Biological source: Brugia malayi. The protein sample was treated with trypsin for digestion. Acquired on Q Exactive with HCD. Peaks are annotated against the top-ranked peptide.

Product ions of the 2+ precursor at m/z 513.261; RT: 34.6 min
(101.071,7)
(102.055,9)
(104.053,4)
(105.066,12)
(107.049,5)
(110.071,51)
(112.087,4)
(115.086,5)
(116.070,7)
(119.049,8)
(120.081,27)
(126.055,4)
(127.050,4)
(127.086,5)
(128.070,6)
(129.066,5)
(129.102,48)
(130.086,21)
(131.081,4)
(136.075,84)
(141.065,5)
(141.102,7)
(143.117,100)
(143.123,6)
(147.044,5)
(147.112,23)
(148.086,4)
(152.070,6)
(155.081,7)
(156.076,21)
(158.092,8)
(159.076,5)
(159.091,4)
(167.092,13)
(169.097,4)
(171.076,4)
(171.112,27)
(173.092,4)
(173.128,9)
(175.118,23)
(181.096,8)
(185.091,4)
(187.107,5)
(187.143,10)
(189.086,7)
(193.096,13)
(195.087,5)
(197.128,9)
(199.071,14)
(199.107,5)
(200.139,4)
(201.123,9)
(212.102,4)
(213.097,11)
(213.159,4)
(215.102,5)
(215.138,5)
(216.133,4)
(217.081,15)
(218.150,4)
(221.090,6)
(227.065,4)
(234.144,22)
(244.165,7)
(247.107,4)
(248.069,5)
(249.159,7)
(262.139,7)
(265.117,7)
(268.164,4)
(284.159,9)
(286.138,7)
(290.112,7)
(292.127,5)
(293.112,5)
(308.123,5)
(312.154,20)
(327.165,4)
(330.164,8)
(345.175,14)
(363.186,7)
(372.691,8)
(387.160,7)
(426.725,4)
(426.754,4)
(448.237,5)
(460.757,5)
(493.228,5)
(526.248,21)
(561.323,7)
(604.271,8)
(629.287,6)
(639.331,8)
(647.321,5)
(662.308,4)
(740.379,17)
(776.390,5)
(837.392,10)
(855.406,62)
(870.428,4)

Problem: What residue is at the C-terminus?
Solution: Lysine, symbol K.

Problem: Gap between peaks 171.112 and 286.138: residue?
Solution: Difference 115.026, in line with aspartate (D) (residue mass 115.027).

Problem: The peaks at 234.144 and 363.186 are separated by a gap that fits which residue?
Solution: The spacing of 129.042 matches glutamate (E), whose residue mass is 129.043.

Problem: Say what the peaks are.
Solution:
147.112 → y(1)
234.144 → y(2)
363.186 → y(3)
526.248 → y(4)
639.331 → y(5)
740.379 → y(6)
855.406 → y(7)
171.112 → b(2)
286.138 → b(3)
129.102 → y(1)-H2O
130.086 → y(1)-NH3
216.133 → y(2)-H2O
345.175 → y(3)-H2O
837.392 → y(7)-H2O
143.117 → a(2)
312.154 → int. DTL-H2O
330.164 → int. DTL
493.228 → int. DTLY
102.055 → imm. E
136.075 → imm. Y

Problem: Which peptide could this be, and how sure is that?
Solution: AVDTLYESK (confidence 99%)

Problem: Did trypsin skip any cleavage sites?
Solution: Count: 0.

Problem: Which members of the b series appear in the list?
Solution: b2 and b3.

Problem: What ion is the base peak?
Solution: m/z 143.117 is due to a(2), that is, the first 2 residues (AV), charge 1+, minus CO.

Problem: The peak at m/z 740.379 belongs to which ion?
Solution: m/z 740.379 is labelled y(6), which refers to the last 6 residues (TLYESK), charge 1+.